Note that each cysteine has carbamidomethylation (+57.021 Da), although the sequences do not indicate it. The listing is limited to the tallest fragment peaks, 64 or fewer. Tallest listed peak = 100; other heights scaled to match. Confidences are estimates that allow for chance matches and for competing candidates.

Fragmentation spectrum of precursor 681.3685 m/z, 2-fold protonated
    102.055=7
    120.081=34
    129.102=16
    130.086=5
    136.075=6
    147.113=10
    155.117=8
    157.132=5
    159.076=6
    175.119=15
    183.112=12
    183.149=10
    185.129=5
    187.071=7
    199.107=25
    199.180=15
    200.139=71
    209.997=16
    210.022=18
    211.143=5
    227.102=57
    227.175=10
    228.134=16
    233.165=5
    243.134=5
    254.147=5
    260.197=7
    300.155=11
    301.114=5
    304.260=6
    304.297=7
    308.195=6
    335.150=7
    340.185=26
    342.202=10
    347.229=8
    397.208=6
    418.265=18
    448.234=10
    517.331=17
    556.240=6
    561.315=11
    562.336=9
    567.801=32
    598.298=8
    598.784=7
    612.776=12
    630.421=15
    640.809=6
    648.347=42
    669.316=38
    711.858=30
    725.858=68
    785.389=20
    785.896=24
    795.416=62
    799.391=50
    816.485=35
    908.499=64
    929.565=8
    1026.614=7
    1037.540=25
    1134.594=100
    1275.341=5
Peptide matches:
1. NLPELFSLLCR, near certain
Molecular formula: C61H100N16O17S; Explained intensity: 53%; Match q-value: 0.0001; Organism: Toxoplasma gondii
Peak assignments:
| m/z | ion |
|---|---|
| 102.06 | imm E |
| 120.08 | imm F |
| 175.12 | y1 |
| 183.15 | internal LP-CO |
| 199.11 | internal PE-CO |
| 199.18 | internal LL-CO |
| 200.14 | a2 |
| 211.14 | internal LP |
| 227.10 | internal PE |
| 227.18 | internal LL |
| 228.13 | b2 |
| 243.13 | internal EL |
| 335.15 | y2 |
| 340.19 | internal LPE |
| 448.23 | y3 |
| 561.32 | y4 |
| 567.80 | y9++ |
| 648.35 | y5 |
| 795.42 | y6 |
| 908.50 | y7 |
| 1037.54 | y8 |
| 1134.59 | y9 |

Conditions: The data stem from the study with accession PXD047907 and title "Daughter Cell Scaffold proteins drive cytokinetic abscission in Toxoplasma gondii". Taxonomy: Toxoplasma gondii GT1. Sample details: material: tachyzoites. The protease used was trypsin. Instrument used: Q Exactive.